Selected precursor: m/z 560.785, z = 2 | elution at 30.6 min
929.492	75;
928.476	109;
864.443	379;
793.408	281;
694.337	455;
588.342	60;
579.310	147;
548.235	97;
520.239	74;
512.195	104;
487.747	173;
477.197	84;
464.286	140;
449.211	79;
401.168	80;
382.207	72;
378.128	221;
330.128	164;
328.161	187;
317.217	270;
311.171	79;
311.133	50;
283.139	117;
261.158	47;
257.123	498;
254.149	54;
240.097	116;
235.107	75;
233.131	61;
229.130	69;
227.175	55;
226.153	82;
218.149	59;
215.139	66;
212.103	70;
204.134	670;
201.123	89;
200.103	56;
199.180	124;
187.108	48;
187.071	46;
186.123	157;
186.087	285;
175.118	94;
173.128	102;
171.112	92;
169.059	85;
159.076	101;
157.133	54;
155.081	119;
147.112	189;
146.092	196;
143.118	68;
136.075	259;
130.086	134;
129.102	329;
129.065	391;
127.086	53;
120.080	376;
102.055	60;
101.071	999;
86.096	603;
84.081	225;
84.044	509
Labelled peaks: 84.044 imm Q-NH3, 84.081 imm K-NH3, 86.096 imm L/I, 101.071 a2, 120.080 imm F, 129.065 b2, 129.102 y1-H2O, 130.086 y1-NH3, 143.118 int. AV-CO, 147.112 y1, 171.112 int. AV, 186.087 int. GQ, 186.123 y2-H2O, 187.108 y2-NH3, 200.103 int. QA, 204.134 y2, 229.130 a3, 240.097 b3-NH3, 257.123 b3, 261.158 int. FI, 311.133 b4-NH3, 317.217 y3, 328.161 b4, 330.128 int. VDD, 378.128 int. DDF, 401.168 int. AVDD, 464.286 y4, 477.197 int. VDDF, 487.747 y9-H2O^2+, 579.310 y5, 694.337 y6, 793.408 y7, 864.443 y8
Best candidate: AGQAVDDFIGK
Probability: 0.99
Mods: none; Elemental formula: C49H77N13O17; Calculated mass: 1119.5560 Da; Taxon: Canis lupus; Order not fixed by the main ion series: A1-G2

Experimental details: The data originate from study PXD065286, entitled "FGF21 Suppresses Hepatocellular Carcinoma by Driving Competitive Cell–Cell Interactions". The sample under study is from Canis lupus familiaris. The sample: strain: MDCK; material: cells; genotype: FLAG-tagged ASK1 stable expression with tetracycline-inducible Scrib shRNA; extract: biotin switch, anti-FLAG immunoprecipitation of ASK1, trypsin digest. Protease used: trypsin. The experiment used Q Exactive as its mass spectrometer.